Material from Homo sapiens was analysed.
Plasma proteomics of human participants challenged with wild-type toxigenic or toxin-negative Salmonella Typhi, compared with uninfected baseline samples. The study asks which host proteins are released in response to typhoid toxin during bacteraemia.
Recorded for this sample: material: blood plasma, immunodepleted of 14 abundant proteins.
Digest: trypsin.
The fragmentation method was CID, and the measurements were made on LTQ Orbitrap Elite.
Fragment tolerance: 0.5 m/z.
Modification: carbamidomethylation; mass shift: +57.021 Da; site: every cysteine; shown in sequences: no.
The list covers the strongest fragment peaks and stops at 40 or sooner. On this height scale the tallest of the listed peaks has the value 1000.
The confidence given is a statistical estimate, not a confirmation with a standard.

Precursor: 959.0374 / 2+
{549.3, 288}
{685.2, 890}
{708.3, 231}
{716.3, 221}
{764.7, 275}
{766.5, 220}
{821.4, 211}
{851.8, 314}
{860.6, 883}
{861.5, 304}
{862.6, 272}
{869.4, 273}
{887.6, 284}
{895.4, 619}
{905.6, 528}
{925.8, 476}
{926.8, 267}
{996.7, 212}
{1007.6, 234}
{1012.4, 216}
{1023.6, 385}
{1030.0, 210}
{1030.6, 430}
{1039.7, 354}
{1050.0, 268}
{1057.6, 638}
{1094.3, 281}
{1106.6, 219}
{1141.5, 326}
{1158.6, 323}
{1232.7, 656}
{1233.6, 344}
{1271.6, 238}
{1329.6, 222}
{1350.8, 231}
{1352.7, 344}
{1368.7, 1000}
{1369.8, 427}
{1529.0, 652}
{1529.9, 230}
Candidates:
* KFICPLTGLW[Oxidation]PINTLK (0.90)
PTMs: oxidation on W10
Elemental formula: C91H145N21O22S
Mass error: +0.5 ppm
Explained intensity: 59%
Bond coverage: 9 of 15
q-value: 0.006
Organism: Homo sapiens
Neutral mass: 1916.060 Da
Order not shown by the fragments: G8-L9, P11-K16
Peak labels: y12+ at 1368.7 | y12++ at 685.2 | b7+ at 860.6 | b10+ at 1232.7 | y13+ at 1529.0 | y9+ at 1057.6 | y15++ at 895.4 | b9+ at 1030.6 | y12+ isotope at 1369.8 | b10+ isotope at 1233.6 | y10+ at 1158.6 | b7+ isotope at 861.5 | b4+ at 549.3 | y7+ at 887.6 | y7-H2O+ at 869.4 | y11+ at 1271.6 | y12-H2O+ at 1350.8 | y13+ isotope at 1529.9 | y14++ at 821.4